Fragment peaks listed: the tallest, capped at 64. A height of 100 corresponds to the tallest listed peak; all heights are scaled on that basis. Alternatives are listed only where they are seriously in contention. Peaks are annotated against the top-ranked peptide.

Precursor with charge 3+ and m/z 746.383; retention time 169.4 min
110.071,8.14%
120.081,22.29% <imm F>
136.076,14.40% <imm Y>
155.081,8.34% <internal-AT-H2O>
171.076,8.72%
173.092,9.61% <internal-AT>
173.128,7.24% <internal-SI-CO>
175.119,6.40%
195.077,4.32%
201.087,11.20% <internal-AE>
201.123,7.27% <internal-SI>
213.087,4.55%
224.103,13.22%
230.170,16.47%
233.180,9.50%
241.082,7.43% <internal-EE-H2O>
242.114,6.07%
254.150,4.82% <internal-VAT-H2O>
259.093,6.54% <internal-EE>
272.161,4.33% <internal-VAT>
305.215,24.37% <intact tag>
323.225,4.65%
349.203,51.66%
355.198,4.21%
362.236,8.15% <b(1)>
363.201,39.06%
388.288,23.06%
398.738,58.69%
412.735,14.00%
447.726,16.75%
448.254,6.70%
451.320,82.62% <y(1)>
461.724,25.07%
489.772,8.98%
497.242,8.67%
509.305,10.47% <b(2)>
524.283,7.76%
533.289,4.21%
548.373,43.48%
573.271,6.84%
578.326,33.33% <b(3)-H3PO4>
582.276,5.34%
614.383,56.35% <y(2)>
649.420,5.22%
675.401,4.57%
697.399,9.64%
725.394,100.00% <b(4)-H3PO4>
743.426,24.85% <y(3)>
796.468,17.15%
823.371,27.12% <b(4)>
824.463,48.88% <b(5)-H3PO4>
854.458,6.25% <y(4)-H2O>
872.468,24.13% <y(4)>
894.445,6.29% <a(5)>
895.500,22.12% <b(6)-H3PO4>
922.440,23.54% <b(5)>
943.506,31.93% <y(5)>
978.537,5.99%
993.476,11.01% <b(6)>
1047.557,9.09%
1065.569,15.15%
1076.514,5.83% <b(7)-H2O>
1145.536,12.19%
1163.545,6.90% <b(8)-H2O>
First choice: [TMTpro]-GFS[Phospho]FVATSIAEEYK[TMTpro]
Probability: 0.99
Alternative assignments: none close
Cleavages seen: 10 of 13
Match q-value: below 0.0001
From protein: Ribosomal protein S6 kinase alpha-6 (RPS6KA6, Q9UK32)
Precursor neutral mass: 2236.127 Da
Residues the ladder does not order: S3-F4, T7-I9

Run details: Organism: Homo sapiens. Recorded for this sample: material: cortical organoids. The digesting enzyme was trypsin. Acquisition details: instrument Orbitrap Fusion Lumos, fragmentation HCD.